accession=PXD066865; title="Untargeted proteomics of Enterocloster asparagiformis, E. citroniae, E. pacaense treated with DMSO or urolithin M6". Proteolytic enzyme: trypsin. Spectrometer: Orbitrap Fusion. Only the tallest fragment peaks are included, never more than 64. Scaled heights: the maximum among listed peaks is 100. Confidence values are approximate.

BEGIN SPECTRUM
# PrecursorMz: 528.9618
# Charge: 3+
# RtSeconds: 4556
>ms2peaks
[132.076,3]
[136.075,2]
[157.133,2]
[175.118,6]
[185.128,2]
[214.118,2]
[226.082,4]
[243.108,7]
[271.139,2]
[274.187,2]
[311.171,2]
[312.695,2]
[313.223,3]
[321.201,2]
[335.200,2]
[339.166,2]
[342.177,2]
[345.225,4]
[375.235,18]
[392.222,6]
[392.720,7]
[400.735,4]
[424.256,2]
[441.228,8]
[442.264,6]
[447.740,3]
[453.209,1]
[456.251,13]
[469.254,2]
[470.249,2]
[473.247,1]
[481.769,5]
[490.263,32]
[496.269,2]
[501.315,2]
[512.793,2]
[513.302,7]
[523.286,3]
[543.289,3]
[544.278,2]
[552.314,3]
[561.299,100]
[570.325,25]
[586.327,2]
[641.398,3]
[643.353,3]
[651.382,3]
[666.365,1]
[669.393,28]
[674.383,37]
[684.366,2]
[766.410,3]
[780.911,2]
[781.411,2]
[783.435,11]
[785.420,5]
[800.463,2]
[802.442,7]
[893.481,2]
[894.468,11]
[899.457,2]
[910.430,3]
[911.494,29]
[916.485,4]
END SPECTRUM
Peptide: KALEAGVNQLADTVR
Probability: 99%
Mods: none | Molecular formula: C67H117N21O23 | Calculated mass: 1583.8631 Da | Error: +0.3 ppm | Precursor neutral mass: 1583.864 Da
Identified fragments: internal AL-CO (157.133) | y1 (175.118) | internal AL (185.128) | internal VN (214.118) | internal NQ (243.108) | internal GVN (271.139) | y2 (274.187) | b3 (313.223) | b7^2 (335.200) | internal VNQ (342.177) | y3 (375.235) | b8^2 (392.222) | y7-H2O^2 (392.720) | b4-H2O (424.256) | b4 (442.264) | b9-NH3^2 (447.740) | b9^2 (456.251) | y4 (490.263) | b10^2 (512.793) | b5 (513.302) | p-NH3^3 (523.286) | y5-H2O (543.289) | y5-NH3 (544.278) | b6-H2O (552.314) | y5 (561.299) | b6 (570.325) | a7 (641.398) | b7-H2O (651.382) | b7 (669.393) | y6 (674.383) | y13-H2O^2 (684.366) | b8-NH3 (766.410) | b8 (783.435) | y7-NH3 (785.420) | y7 (802.442) | b9-H2O (893.481) | b9-NH3 (894.468) | y8-NH3 (899.457) | b9 (911.494) | y8 (916.485)